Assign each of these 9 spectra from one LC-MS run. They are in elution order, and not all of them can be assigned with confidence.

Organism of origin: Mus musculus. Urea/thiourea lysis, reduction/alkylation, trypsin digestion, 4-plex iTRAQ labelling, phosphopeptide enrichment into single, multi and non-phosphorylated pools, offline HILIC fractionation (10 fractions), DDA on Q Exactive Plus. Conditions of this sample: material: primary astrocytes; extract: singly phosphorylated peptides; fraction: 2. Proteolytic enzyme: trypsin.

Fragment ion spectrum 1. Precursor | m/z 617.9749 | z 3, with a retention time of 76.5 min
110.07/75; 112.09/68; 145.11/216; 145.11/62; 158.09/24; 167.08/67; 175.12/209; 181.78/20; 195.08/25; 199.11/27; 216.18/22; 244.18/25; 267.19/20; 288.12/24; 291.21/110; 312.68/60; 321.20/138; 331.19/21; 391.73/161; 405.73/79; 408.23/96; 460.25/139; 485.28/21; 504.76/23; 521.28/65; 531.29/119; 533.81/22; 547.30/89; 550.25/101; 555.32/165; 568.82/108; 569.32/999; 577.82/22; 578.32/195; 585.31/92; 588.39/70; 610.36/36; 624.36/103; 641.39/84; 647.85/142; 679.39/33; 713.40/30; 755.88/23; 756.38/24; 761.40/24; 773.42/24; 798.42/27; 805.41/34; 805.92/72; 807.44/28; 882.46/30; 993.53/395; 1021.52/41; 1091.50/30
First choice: [iTRAQ4plex]-VT[Phospho]N[Deamidated]AISPESSPGVGRR
Estimated confidence: weak
Not ruled out: [iTRAQ4plex]-VTNAIS[Phospho]PESSPGVGRR isolated at M+1, very weak
Fragment matches for the first candidate:
112.09	immonium R-NH3
145.11	cleaved tag
158.09	y1-NH3
175.12	y1
216.18	a1
244.18	b1
312.68	y6-NH3^2+
321.20	y6^2+
408.23	y8^2+
521.28	y10^2+
585.31	p-H3PO4^3+
624.36	y6-NH3
641.39	y6
647.85	y13-H2O^2+
713.40	b6-H3PO4
755.88	y15-H3PO4^2+
756.38	y15-H3PO4^2+ iso1
798.42	y8-NH3

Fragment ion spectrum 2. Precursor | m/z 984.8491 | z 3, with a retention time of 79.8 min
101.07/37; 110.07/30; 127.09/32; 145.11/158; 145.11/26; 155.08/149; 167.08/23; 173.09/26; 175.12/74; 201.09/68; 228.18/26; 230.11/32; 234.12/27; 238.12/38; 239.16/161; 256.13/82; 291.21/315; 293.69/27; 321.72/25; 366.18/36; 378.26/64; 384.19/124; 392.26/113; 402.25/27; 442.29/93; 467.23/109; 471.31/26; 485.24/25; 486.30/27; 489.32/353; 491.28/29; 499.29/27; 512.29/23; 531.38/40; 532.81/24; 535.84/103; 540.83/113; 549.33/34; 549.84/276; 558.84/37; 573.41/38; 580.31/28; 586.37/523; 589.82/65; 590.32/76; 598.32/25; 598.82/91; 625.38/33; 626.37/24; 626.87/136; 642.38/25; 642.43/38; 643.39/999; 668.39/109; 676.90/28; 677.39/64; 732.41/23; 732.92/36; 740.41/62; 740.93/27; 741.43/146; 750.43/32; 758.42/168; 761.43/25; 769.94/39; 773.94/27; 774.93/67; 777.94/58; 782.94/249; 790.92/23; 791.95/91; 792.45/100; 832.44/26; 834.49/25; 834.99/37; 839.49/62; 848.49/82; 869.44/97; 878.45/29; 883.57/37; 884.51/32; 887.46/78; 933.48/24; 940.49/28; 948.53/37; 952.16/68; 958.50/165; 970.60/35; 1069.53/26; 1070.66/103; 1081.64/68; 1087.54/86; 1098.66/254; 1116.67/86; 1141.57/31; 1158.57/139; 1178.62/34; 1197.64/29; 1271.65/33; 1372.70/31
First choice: [iTRAQ4plex]-K[iTRAQ4plex]RS[Phospho]LQSQPGTQTLAEAEDGPPTK[iTRAQ4plex] isolated at M+1
Estimated confidence: very strong
Not ruled out: none
Fragment matches:
101.07	immonium Q
127.09	internal PG-CO
145.11	cleaved tag
155.08	internal PG
173.09	internal AE-CO
201.09	internal AE
230.11	internal TQ
238.12	internal PGT-H2O
256.13	internal PGT
291.21	y1
293.69	y4^2+
321.72	b3-H3PO4^2+
378.26	b4-H3PO4^2+
384.19	internal QPGT
392.26	y2
442.29	b5-H3PO4^2+
471.31	y3-H2O
485.24	internal PGTQT
489.32	y3
491.28	b5^2+
549.84	b7-H3PO4^2+
573.41	b2
586.37	y4
589.82	b7-H2O^2+
590.32	b7-H2O^2+ iso1
598.32	internal PGTQTL
598.82	b7^2+
625.38	y5-H2O
626.87	b9-H3PO4^2+
642.43	b3-H3PO4
643.39	y5
677.39	b10-H3PO4^2+
740.41	b3
741.43	b11-H3PO4^2+
758.42	y6
791.95	b12-H3PO4^2+
792.45	b12-H3PO4^2+ iso1
848.49	b13-H3PO4^2+
869.44	y7-H2O
878.45	y16^2+
883.57	b5-H3PO4
887.46	y7
940.49	y8-H2O
948.53	b15-H3PO4^2+
958.50	y8
970.60	b6-H3PO4
1069.53	y9-H2O
1087.54	y9
1098.66	b7-H3PO4
1158.57	y10
1178.62	b7-H2O
1372.70	y12

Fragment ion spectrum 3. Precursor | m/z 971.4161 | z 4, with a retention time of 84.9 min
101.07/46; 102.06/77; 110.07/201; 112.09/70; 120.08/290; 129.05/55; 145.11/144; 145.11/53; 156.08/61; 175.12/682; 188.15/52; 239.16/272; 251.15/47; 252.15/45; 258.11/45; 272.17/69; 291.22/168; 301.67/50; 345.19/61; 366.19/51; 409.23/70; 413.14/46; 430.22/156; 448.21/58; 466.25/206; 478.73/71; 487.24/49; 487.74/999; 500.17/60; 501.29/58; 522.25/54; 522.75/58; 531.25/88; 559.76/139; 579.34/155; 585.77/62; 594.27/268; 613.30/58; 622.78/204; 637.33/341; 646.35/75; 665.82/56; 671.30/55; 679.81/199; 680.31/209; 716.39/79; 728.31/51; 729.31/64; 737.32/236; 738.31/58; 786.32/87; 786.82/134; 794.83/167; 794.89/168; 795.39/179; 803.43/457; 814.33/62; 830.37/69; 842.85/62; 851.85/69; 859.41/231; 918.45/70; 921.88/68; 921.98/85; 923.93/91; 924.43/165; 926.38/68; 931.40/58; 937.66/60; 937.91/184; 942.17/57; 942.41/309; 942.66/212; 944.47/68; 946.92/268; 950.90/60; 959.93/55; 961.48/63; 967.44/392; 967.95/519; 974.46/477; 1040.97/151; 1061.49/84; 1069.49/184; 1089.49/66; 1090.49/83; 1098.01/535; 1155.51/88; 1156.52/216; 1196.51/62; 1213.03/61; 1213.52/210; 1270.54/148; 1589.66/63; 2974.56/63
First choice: [iTRAQ4plex]-AERETQDSGS[Phospho]GNDDGGFSEEWEAQRDSHLGPHR isolated at M+2
Estimated confidence: very strong
Not ruled out: none
Fragment matches:
101.07	immonium Q
102.06	immonium E
110.07	immonium H
112.09	immonium R-NH3
120.08	immonium F
145.11	cleaved tag
175.12	y1
188.15	a1
251.15	b3^2+
345.19	b2
366.19	b5^2+
409.23	y3
430.22	b6^2+
466.25	y4
478.73	b7-H2O^2+
487.74	b7^2+
501.29	b3
522.25	b8-H2O^2+
522.75	b8-H2O^2+ iso1
531.25	b8^2+
559.76	b9^2+
579.34	y5
594.27	b10-H3PO4^2+
613.30	b4-NH3
622.78	b11-H3PO4^2+
637.33	y11^2+
679.81	b12-H3PO4^2+
680.31	b12-H3PO4^2+ iso1
716.39	y6
737.32	b13-H3PO4^2+
794.83	b14-H3PO4^2+
794.89	y13^2+
795.39	y13^2+ iso1
803.43	y7
851.85	b16-H3PO4^2+
859.41	y14^2+
918.45	y8
923.93	y15^2+
924.43	y15^2+ iso1
967.44	y16^2+
967.95	y16^2+ iso1
974.46	b7
1040.97	y17^2+
1061.49	b8
1069.49	y18^2+
1089.49	y19-NH3^2+
1098.01	y19^2+
1155.51	y20^2+
1213.03	y21^2+
1213.52	y21^2+ iso1

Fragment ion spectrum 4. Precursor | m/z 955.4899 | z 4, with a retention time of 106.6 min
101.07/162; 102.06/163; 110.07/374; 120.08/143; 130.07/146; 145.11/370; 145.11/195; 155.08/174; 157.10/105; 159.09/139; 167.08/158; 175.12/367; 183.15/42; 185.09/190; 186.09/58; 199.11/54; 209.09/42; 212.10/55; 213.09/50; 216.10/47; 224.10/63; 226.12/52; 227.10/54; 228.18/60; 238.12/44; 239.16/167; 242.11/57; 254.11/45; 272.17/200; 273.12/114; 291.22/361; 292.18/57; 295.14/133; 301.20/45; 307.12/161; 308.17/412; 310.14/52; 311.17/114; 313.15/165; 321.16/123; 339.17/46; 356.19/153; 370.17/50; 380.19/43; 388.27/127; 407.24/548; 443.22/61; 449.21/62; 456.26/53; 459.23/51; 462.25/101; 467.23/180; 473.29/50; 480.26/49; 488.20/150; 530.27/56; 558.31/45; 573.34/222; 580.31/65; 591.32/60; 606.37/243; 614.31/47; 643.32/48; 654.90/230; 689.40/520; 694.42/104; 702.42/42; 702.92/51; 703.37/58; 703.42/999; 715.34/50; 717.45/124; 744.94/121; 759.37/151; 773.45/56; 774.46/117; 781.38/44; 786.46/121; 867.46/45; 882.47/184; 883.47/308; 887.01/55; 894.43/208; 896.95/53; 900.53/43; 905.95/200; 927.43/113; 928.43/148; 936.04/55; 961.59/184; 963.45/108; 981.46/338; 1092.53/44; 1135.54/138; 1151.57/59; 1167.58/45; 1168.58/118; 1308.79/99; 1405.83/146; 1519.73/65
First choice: [iTRAQ4plex]-YVPSSTDSPGPSQISNAAVQTT[Phospho]PPHLK[iTRAQ4plex]PATEK[iTRAQ4plex] isolated at M+1
Estimated confidence: weak
Not ruled out: [iTRAQ4plex]-YVPSSTDSPGPS[Phospho]QISNAAVQTTPPHLK[iTRAQ4plex]PATEK[iTRAQ4plex] isolated at M+1, very weak; [iTRAQ4plex]-YVPSSTDSPGPSQIS[Phospho]NAAVQTTPPHLK[iTRAQ4plex]PATEK[iTRAQ4plex] isolated at M+1, very weak
Positional isomers that this scan does not fully resolve.
Fragment matches for the first candidate:
101.07	immonium Q
102.06	immonium E
110.07	immonium H
145.11	cleaved tag
224.10	internal SPG-H2O
242.11	internal SPG
273.12	internal SNA
291.22	y1
295.14	internal PSQ-H2O
308.17	b1
313.15	internal PSQ
339.17	internal SPGP
356.19	internal NAAV
370.17	internal GPSQ
407.24	b2
443.22	internal QISN
467.23	internal PGPSQ
488.20	internal PSSTD
580.31	internal PGPSQI
591.32	b4
606.37	y8^2+
654.90	y9^2+
689.40	y5
694.42	y10-H2O^2+
703.42	y10^2+
717.45	internal PPHLK[iTRAQ4plex]
744.94	y11-H3PO4^2+
894.43	b7
961.59	y6
963.45	b8-H2O
981.46	b8
1135.54	b10
1308.79	y9
1405.83	y10

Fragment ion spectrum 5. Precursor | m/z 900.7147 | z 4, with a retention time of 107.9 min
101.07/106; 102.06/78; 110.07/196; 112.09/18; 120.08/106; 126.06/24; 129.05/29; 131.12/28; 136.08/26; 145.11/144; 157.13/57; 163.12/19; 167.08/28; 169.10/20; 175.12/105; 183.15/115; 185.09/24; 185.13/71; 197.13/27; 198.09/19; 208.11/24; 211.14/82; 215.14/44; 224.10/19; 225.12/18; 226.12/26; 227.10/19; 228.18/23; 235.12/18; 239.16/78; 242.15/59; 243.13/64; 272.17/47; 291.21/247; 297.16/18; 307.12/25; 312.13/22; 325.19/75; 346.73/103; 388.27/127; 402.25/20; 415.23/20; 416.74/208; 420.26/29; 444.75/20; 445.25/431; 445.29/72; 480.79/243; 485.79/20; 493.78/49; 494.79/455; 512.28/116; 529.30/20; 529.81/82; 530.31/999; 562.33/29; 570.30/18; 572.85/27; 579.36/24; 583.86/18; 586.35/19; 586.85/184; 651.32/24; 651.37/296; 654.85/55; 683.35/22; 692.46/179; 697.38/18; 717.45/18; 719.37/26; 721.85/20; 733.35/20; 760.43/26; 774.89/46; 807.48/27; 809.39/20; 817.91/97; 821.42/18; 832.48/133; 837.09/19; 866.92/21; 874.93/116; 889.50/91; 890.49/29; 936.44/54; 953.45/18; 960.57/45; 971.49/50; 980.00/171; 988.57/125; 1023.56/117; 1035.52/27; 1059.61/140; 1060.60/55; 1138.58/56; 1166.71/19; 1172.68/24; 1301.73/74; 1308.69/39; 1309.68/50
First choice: [iTRAQ4plex]-AK[iTRAQ4plex]TQDGVALEIQPLNS[Phospho]QEGLDSEDK[iTRAQ4plex]EK[iTRAQ4plex] isolated at M+1
Estimated confidence: strong
Not ruled out: none
Fragment matches:
101.07	immonium Q
102.06	immonium E
145.11	cleaved tag
157.13	internal AL-CO
183.15	internal PL-CO
185.13	internal AL
211.14	internal PL
215.14	internal LE-CO
225.12	internal LE-H2O
226.12	internal QP
242.15	internal IQ
243.13	internal LE
291.21	y1
325.19	internal PLN
346.73	y3^2+
402.25	y2-H2O
416.74	b5^2+
420.26	y2
445.25	b6^2+
485.79	b7-H2O^2+
494.79	b7^2+
512.28	y6^2+
530.31	b8^2+
586.85	b9^2+
651.37	b10^2+
654.85	y9^2+
692.46	y3
717.45	b4
719.37	y10^2+
774.89	y11-NH3^2+
807.48	y4
817.91	y12-H3PO4^2+
832.48	b5
874.93	y13-H3PO4^2+
889.50	b6
960.57	a7
980.00	y15-H3PO4^2+
988.57	b7
1023.56	y6
1059.61	b8
1138.58	y7
1172.68	b9
1301.73	b10
1308.69	y9

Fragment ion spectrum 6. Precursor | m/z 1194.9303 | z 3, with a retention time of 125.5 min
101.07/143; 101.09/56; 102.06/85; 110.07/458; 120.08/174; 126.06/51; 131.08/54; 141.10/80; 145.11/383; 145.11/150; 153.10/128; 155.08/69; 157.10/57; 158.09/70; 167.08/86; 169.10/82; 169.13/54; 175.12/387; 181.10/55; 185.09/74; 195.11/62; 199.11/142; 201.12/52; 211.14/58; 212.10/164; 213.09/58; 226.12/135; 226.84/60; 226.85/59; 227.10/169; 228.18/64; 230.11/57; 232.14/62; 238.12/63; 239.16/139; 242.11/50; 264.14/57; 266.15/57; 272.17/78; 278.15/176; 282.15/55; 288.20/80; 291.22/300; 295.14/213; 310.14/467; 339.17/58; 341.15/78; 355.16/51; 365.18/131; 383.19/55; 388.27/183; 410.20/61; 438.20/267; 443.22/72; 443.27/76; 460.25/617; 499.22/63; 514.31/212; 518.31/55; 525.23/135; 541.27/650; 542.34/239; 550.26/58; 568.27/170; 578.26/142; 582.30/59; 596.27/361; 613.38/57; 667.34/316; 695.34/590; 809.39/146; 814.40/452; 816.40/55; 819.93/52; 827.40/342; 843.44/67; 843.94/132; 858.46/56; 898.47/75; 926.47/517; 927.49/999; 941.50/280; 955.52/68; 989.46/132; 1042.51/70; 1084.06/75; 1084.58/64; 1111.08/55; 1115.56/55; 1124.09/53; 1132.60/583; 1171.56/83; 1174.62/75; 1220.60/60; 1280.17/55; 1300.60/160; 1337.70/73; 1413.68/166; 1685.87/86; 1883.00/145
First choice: [iTRAQ4plex]-SPPDQSAVPNT[Phospho]PPSTPVK[iTRAQ4plex]LEEDLPQEPTSR isolated at M+1
Estimated confidence: very strong
Not ruled out: none
Fragment matches:
101.07	immonium Q
102.06	immonium E
145.11	cleaved tag
158.09	y1-NH3
175.12	y1
232.14	b1
264.14	internal PPS-H2O
282.15	internal PPS
310.14	internal PPD
341.15	internal PDQ
355.16	internal PQE
383.19	internal PPST
438.20	internal PPDQ
443.22	y4-NH3
460.25	y4
499.22	internal PDQSA
525.23	internal PPDQS
541.27	b4
596.27	internal PPDQSA
809.39	b7-H2O
814.40	y7
827.40	b7
843.44	y13^2+
843.94	y13^2+ iso1
898.47	a8
926.47	b8
927.49	y8
941.50	y15^2+
1042.51	y9
1084.06	y18^2+
1124.09	y19-NH3^2+
1132.60	y19^2+
1171.56	y10
1220.60	b11-H3PO4
1300.60	y11
1413.68	y12
1685.87	y13

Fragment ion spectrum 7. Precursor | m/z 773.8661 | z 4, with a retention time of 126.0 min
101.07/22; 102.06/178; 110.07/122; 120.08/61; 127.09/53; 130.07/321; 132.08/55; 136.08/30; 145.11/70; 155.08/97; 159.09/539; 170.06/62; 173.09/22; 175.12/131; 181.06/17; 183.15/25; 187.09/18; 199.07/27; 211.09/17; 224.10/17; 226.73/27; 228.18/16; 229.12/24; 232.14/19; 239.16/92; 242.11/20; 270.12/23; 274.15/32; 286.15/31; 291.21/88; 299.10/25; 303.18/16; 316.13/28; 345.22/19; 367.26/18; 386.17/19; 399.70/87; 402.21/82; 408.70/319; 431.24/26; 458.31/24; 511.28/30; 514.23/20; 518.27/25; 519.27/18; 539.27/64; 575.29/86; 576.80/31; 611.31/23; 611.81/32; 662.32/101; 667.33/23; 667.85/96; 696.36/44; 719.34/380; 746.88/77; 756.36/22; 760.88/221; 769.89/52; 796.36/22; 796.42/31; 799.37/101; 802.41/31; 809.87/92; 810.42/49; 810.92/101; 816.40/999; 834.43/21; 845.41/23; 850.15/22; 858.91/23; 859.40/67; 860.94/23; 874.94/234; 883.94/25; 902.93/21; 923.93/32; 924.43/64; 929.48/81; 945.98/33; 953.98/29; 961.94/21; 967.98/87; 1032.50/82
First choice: [iTRAQ4plex]-EQHQESLRS[Phospho]LGEVEWELPGSGSQQR isolated at M+2
Estimated confidence: moderate
Not ruled out: [iTRAQ4plex]-EQHQES[Phospho]LRSLGEVEWELPGSGSQQR isolated at M+2, very weak
Positional isomers that this scan does not fully resolve.
Fragment matches for the first candidate:
101.07	immonium Q
102.06	immonium E
110.07	immonium H
127.09	internal PG-CO
145.11	cleaved tag
155.08	internal PG
159.09	immonium W
175.12	y1
224.10	internal PGS-H2O
229.12	internal EV
242.11	internal PGS
274.15	b1
286.15	y2-NH3
303.18	y2
316.13	internal EW
386.17	internal PGSGS
399.70	y8-H2O^2+
402.21	b2
408.70	y8^2+
431.24	y3
511.28	a3
514.23	internal PGSGSQ
518.27	y4
539.27	b3
575.29	y5
576.80	b8^2+
611.31	b9-H3PO4^2+
611.81	b9-H3PO4^2+ iso1
662.32	y6
667.33	b4
667.85	b10-H3PO4^2+
696.36	b11-H3PO4^2+
719.34	y7
760.88	b12-H3PO4^2+
799.37	y8-NH3
809.87	b12^2+
810.42	b13-H3PO4^2+
810.92	b13-H3PO4^2+ iso1
816.40	y8
859.40	b13^2+
874.94	b14-H3PO4^2+
923.93	b14^2+
924.43	b14^2+ iso1
929.48	y9
967.98	b15-H3PO4^2+
1032.50	b16-H3PO4^2+

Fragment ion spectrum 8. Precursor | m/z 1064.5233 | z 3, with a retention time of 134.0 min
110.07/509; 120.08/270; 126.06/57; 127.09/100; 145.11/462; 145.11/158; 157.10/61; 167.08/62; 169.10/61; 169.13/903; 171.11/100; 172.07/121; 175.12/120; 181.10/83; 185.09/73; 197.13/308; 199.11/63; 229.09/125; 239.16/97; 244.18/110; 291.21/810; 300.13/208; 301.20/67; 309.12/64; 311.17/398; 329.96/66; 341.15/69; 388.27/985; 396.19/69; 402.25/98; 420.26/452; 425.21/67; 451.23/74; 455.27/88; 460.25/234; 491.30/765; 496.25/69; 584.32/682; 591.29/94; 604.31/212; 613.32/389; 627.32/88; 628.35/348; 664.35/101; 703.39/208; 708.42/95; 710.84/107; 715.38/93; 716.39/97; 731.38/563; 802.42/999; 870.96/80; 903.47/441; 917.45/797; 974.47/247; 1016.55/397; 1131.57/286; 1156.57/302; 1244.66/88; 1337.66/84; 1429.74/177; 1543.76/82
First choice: [iTRAQ4plex]-VGPGEFAN[Deamidated]GLS[Phospho]PTPVNGGALDLTSSHAEK[iTRAQ4plex]
Estimated confidence: strong
Not ruled out: none
Fragment matches:
110.07	immonium H
120.08	immonium F
145.11	cleaved tag
169.13	internal PV-CO
171.11	internal GL
172.07	internal NG
181.10	internal PT-H2O
197.13	internal PV
199.11	internal PT
229.09	internal NGG
244.18	b1
291.21	y1
300.13	internal NGGA
301.20	b2
311.17	internal PVN
341.15	internal GPGE
402.25	y2-H2O
420.26	y2
425.21	internal PVNGG
455.27	b4
491.30	y3
496.25	internal PVNGGA
584.32	b5
628.35	y4
703.39	a6
715.38	y5
731.38	b6
802.42	b7
903.47	y7
917.45	b8
974.47	b9
1016.55	y8
1131.57	y9
1156.57	b11-H3PO4
1244.66	y10
1337.66	b27-H3PO4^2+
1429.74	y13

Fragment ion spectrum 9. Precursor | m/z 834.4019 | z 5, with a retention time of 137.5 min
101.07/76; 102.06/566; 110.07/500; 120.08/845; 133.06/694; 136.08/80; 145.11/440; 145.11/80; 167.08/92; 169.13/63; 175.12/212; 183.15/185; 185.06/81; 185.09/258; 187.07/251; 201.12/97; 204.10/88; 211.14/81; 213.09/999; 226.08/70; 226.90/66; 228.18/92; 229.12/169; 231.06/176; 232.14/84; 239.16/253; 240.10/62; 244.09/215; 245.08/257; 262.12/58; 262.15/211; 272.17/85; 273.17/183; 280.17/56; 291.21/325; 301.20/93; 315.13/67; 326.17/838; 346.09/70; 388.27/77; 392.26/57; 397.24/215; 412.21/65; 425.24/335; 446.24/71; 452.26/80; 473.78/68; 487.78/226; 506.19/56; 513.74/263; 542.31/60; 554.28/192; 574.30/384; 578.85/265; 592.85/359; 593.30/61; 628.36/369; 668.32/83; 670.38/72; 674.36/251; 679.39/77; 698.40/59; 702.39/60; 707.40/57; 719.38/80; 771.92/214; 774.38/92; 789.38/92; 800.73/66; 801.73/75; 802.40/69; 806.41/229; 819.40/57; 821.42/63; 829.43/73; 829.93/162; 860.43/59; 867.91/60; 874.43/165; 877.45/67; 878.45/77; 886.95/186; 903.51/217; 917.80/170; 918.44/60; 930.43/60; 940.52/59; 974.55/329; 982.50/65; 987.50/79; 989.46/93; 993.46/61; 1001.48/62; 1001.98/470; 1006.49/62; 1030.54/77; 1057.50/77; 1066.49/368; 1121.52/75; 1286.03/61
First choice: [iTRAQ4plex]-QSVDGK[iTRAQ4plex]APLATGEDDDDEVPDLVENFDEASK[iTRAQ4plex]NEAN isolated at M+2
Estimated confidence: strong
Not ruled out: [iTRAQ4plex]-QSVDGK[iTRAQ4plex]APLATGEDDDDEVPDLVEN[Deamidated]FDEASK[iTRAQ4plex]NEAN isolated at M+1, very weak
Either deamidation, or the instrument picked a heavier isotope.
Fragment matches for the first candidate:
101.07	immonium Q
102.06	immonium E
120.08	immonium F
133.06	y1
145.11	cleaved tag
187.07	y2-NH3
204.10	y2
273.17	b1
315.13	y3-H2O
326.17	internal EVP
346.09	internal DDD
425.24	internal VPDL
452.26	b6^2+
487.78	b7^2+
506.19	internal ENFD
554.28	internal PDLVE
574.30	b4
592.85	b9^2+
628.36	b10^2+
668.32	internal PDLVEN
670.38	b11-NH3^2+
698.40	b12-H2O^2+
707.40	b12^2+
719.38	y5
771.92	b13^2+
789.38	y6-NH3
806.41	y6
829.43	b14^2+
829.93	b14^2+ iso1
860.43	y7-NH3
877.45	y7
886.95	b15^2+
903.51	b6
974.55	b7
989.46	y8-NH3
993.46	b17-NH3^2+
1001.98	b17^2+
1006.49	y8
1057.50	b18-H2O^2+
1066.49	b18^2+
1121.52	y9